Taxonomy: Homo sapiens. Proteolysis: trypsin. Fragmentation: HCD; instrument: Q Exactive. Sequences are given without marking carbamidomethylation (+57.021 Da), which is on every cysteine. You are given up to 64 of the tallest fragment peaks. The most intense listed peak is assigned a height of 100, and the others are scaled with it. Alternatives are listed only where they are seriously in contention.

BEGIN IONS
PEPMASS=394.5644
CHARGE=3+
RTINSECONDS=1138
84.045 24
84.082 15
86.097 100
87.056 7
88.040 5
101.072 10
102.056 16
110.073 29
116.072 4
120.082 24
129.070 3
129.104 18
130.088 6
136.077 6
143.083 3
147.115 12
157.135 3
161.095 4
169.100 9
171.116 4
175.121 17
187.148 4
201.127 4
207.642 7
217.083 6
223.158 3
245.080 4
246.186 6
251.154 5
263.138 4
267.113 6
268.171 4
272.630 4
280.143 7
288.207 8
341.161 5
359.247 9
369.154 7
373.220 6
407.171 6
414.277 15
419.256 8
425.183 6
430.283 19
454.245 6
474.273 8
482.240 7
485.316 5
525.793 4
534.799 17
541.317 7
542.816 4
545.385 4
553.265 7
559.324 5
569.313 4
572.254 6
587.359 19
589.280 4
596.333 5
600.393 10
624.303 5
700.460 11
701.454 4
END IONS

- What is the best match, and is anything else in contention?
  IGSSHILTPTR (prob. 99%)

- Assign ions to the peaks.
  175.12: y1, 373.22: y3, 474.27: y4, 587.36: y5, 419.26: y7^2, 534.80: y10^2, 171.12: b2, 482.24: b5, 525.79: y10-H2O^2, 454.25: a5, 369.15: internal-GSSH, 86.10: imm(L/I), 110.07: imm(H)

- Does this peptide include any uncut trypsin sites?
  Zero missed sites.

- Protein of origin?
  Syntaxin-binding protein 2 (STXBP2, Q15833), residues 565 to 575.

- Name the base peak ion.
  m/z 86.097 = imm(L/I); the immonium ion of leucine or isoleucine.

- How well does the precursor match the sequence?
  m/z (calc) = 394.5594; error = +12.6 ppm.